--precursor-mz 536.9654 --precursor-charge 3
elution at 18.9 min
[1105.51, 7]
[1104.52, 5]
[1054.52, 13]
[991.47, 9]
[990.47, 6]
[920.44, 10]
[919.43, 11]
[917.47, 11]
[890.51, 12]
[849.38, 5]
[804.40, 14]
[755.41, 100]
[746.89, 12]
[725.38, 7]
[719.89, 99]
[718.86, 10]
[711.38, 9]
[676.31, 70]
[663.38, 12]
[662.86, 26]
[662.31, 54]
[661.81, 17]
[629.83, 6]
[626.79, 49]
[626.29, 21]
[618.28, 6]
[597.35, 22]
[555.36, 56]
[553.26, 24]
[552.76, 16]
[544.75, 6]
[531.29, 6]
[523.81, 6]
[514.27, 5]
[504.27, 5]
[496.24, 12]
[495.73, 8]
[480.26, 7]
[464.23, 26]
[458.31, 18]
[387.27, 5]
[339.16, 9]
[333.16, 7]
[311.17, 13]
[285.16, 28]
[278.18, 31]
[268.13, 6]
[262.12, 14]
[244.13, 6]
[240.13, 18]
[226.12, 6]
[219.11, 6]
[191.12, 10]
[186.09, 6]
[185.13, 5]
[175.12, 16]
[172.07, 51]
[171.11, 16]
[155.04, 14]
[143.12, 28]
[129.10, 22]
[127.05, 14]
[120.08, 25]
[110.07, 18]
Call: VANMFRPTHPAVIR 0.99
Mods: none
Theoretical neutral mass: 1607.8719 Da
Error: +1.6 ppm
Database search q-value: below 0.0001
Protein: Phosphoenolpyruvate-protein phosphotransferase (Amuc_1756, B2UML8)
Organism: Akkermansia muciniphila
Observed mass: 1607.874 Da
Assignments: {"imm(H)": 110.07, "imm(F)": 120.08, "a2": 143.12, "b2": 171.11, "y1": 175.12, "int(AN)": 186.09, "b3-NH3": 268.13, "y5++": 278.18, "b3": 285.16, "y3": 387.27, "y4": 458.31, "y12+++": 480.26, "y9++": 523.81, "prec-NH3+++": 531.29, "y5": 555.36, "y10++": 597.35, "y11++": 662.86, "y12-NH3++": 711.38, "y12++": 719.89, "y13-NH3++": 746.89, "y13++": 755.41, "y8": 890.51, "b8": 917.47, "b9": 1054.52}
Another precursor seems to contribute: GNLAFNADKPDGTMR (3+, m/z 536.26): b2 172.07, y4 464.23, y6 676.31, y7 804.40, y8 919.43, y9 990.47

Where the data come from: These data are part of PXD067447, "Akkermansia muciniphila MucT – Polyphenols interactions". Sample: Akkermansia muciniphila ATCC BAA-835. Experimental condition: strain: MucT (ATCC BAA-835); material: cells; medium: basal medium; treatment: vehicle control; time: 21 h. Protein cleavage by trypsin. The instrument was Orbitrap Exploris 480, and the fragmentation method was HCD.